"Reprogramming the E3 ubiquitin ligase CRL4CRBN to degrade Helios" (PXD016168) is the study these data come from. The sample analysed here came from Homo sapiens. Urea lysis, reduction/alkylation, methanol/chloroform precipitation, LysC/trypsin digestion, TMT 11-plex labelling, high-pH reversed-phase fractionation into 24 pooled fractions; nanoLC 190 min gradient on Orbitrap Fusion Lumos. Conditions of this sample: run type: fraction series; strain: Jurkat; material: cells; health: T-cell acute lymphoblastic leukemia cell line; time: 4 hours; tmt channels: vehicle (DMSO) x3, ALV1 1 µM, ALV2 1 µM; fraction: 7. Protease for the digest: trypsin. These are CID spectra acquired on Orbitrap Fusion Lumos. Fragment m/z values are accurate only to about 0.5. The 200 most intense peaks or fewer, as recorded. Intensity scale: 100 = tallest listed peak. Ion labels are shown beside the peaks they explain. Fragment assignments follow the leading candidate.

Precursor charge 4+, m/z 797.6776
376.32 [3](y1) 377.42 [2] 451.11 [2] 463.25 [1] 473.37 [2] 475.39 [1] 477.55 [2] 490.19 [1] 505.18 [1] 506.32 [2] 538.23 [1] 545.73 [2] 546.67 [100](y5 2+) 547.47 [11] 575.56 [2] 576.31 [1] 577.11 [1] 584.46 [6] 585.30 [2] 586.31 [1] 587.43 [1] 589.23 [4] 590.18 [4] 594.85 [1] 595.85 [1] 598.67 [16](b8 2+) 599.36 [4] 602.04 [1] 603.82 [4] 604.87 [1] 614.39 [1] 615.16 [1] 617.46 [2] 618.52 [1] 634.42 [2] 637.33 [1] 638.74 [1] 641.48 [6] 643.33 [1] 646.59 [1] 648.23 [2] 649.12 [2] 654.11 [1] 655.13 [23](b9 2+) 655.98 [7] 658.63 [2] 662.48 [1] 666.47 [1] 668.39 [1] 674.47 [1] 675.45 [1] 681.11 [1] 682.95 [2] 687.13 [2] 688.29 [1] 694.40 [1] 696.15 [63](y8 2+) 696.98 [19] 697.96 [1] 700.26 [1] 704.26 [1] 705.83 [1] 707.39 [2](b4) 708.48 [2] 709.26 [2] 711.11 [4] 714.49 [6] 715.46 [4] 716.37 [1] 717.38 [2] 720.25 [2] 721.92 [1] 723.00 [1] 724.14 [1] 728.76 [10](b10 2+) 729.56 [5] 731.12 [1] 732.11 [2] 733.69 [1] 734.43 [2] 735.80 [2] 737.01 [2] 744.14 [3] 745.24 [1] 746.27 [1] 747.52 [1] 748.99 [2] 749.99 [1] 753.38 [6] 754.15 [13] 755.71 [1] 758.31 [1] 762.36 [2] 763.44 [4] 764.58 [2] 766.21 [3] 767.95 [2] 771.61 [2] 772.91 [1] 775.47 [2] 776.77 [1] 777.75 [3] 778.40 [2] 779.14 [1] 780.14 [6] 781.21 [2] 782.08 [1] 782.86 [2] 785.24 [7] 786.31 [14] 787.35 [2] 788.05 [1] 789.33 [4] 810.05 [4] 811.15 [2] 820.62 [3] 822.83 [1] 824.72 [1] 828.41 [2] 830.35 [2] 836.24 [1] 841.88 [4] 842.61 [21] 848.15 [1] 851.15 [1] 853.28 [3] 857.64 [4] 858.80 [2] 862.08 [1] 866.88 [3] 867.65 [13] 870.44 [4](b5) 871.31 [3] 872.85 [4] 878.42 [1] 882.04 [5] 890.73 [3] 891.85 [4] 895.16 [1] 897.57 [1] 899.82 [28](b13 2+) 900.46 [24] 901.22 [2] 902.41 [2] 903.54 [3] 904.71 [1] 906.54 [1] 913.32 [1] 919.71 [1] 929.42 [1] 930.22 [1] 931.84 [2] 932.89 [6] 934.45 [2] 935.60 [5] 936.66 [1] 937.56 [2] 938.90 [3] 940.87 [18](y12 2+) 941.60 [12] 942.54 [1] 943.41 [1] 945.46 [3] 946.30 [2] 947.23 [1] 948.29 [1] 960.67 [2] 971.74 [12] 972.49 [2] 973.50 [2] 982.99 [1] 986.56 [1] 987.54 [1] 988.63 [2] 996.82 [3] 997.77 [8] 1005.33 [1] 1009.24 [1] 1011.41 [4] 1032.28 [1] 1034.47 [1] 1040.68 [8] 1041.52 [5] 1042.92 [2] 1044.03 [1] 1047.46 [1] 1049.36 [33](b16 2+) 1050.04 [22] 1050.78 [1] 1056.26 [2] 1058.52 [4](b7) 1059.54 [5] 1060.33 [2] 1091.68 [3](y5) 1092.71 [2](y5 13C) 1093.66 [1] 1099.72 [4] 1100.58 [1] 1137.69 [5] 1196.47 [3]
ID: [+229.1629]-FQAMYTSHLFNLDPSDPNFK[+229.1629]K[+229.1629]
Match probability: 99%
Mods: a TMT 6/10/11-plex tag on the N-terminus, a TMT 6/10/11-plex tag on K20 and a TMT 6/10/11-plex tag on K21; Molecular formula: C139[13C]12H226N31[15N]3O39S; Precursor mass error: +1.0 ppm; Cleavages seen: 9 of 20; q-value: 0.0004; From protein: ESF1 homolog (ESF1, Q9H501); Protein positions: 762-782; Organism: Homo sapiens